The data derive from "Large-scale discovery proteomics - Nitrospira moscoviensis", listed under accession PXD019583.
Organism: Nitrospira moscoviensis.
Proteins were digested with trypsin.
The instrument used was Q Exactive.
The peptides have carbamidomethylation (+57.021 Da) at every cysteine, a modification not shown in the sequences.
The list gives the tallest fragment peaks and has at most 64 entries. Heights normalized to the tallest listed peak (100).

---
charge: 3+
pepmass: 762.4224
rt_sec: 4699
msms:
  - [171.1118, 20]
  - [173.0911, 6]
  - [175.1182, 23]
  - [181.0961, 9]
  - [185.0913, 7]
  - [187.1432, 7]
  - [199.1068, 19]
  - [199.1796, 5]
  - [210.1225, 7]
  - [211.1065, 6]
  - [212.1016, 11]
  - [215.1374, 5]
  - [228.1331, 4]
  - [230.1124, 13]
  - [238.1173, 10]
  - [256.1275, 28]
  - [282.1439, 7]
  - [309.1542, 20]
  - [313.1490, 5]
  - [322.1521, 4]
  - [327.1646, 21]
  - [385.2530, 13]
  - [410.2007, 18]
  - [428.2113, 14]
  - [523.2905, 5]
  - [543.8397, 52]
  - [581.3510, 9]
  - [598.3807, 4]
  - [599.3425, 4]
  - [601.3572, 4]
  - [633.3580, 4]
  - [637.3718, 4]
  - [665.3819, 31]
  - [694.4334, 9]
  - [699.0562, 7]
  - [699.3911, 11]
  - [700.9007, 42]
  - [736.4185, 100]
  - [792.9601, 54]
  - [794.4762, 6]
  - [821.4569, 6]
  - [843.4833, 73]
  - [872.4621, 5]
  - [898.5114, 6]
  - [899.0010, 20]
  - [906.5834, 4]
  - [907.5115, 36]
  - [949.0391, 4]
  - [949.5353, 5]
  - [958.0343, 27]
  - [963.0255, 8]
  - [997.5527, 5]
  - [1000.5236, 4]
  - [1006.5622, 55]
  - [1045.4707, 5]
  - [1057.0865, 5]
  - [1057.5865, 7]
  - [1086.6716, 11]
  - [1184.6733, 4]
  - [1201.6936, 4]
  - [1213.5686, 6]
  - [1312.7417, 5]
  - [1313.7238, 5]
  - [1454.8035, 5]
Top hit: ATTPTQTIAAGADYLVIGRPIR, 99%
Modified residues: none
Molecular formula: C101H169N29O31
Calculated mass: 2284.2539 Da
Precursor mass error: -3.7 ppm
Matched intensity: 84%
Backbone bonds with an ion: 14 of 21
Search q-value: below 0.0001
Protein: Orotidine 5'-phosphate decarboxylase (pyrF, A0A0K2GJ42)
Protein positions: 192-213
Organism: Nitrospira moscoviensis
Measured neutral mass: 2284.245 Da
Order taken from the database: A1-T2, G11-A12, Y14-I17, G18-R19, P20-I21
Explained peaks: 171.1118 -> int(IG) | 173.0911 -> b2 | 175.1182 -> y1 | 181.0961 -> int(TP-H2O) | 187.1432 -> int(TI-CO) | 199.1068 -> int(TP) | 212.1016 -> int(TQ-H2O) | 215.1374 -> int(TI) | 230.1124 -> int(TQ) | 256.1275 -> b3-H2O | 309.1542 -> int(PTQ-H2O) | 327.1646 -> int(PTQ) | 385.2530 -> y3 | 428.2113 -> int(TPTQ) | 543.8397 -> y9(2+) | 581.3510 -> y5-NH3 | 598.3807 -> y5 | 601.3572 -> y10(2+) | 665.3819 -> y12(2+) | 694.4334 -> y6-NH3 | 700.9007 -> y13(2+) | 736.4185 -> y14(2+) | 792.9601 -> y15(2+) | 843.4833 -> y16(2+) | 898.5114 -> y17-H2O(2+) | 899.0010 -> y17-NH3(2+) | 906.5834 -> y8-NH3 | 907.5115 -> y17(2+) | 949.0391 -> y18-H2O(2+) | 949.5353 -> y18-H2O(2+)+i | 958.0343 -> y18(2+) | 997.5527 -> y19-H2O(2+) | 1006.5622 -> y19(2+) | 1057.0865 -> y20(2+) | 1057.5865 -> y20(2+)+i | 1086.6716 -> y9 | 1184.6733 -> y10-NH3 | 1201.6936 -> y10 | 1312.7417 -> y12-NH3 | 1454.8035 -> y14-NH3